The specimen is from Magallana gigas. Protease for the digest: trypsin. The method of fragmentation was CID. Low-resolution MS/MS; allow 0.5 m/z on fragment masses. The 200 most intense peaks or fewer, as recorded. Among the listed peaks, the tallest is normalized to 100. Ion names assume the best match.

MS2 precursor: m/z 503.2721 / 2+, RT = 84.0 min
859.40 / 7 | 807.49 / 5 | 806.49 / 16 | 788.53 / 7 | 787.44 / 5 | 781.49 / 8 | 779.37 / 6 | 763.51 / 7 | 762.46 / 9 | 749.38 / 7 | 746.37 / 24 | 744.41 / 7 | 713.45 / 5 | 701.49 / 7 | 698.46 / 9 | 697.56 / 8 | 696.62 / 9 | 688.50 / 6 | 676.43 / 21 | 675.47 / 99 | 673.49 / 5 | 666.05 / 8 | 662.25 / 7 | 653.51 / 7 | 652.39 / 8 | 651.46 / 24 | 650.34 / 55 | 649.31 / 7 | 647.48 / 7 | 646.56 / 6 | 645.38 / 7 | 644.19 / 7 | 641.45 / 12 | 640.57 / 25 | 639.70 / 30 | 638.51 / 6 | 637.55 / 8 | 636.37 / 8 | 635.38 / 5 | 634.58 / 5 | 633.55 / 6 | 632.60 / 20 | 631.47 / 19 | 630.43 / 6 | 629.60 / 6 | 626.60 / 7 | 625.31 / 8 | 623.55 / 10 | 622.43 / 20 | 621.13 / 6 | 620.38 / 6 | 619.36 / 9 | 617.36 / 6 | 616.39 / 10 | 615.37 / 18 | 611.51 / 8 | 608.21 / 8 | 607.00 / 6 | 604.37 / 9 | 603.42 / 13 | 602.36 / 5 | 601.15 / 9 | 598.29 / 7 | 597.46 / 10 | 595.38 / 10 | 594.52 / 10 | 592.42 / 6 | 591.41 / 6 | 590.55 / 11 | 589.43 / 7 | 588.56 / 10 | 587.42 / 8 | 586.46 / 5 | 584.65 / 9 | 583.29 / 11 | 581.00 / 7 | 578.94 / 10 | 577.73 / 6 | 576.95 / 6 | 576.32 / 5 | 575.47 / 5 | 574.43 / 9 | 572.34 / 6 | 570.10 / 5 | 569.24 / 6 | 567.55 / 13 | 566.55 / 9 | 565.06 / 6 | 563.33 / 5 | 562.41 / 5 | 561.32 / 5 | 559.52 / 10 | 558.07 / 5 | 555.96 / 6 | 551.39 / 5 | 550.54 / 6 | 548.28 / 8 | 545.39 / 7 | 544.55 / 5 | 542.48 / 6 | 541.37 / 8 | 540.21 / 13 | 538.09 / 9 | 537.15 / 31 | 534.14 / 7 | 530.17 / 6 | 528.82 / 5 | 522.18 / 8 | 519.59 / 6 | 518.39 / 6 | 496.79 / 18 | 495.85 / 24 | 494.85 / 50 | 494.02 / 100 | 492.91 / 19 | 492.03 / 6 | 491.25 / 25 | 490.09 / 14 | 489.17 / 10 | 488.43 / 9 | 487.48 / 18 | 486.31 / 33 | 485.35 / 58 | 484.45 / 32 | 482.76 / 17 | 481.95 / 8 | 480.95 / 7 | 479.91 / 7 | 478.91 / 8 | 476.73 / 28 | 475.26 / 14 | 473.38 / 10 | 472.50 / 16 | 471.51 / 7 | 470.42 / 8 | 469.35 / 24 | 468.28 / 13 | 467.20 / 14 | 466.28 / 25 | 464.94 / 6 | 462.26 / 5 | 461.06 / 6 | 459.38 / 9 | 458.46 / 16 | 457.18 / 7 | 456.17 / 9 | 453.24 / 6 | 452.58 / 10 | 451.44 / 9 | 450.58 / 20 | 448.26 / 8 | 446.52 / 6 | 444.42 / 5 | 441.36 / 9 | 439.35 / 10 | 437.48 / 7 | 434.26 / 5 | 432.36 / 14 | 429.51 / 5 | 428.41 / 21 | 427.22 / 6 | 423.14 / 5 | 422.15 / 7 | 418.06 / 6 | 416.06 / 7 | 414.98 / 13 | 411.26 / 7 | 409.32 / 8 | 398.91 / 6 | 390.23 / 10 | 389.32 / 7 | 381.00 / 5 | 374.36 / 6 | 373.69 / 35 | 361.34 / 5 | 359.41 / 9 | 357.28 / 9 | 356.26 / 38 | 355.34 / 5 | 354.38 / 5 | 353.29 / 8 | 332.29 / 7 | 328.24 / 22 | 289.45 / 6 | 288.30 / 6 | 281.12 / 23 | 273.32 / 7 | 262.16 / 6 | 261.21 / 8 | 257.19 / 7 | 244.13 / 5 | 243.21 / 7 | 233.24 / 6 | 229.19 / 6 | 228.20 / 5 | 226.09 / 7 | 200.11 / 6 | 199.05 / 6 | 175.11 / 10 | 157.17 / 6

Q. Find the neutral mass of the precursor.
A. A neutral mass of 1004.530 Da follows from (m/z − 1.00728) × 2.

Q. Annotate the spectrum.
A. 494.02 = precursor-H2O++ | 650.34 = y6 | 356.26 = b5 | 537.15 = y5 | 466.28 = y4 | 469.35 = b6 | 651.46 = y6 iso1 | 806.49 = y8 | 597.46 = b8 | 357.28 = b5 iso1 | 538.09 = y5 iso1 | 409.32 = y3 | 448.26 = y4-H2O | 470.42 = b6 iso1 | 257.19 = b4 | 744.41 = b9 | 229.19 = a4 | 200.11 = b3 | 807.49 = y8 iso1

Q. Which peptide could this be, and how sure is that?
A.
* AGAGVLAGFDK 99%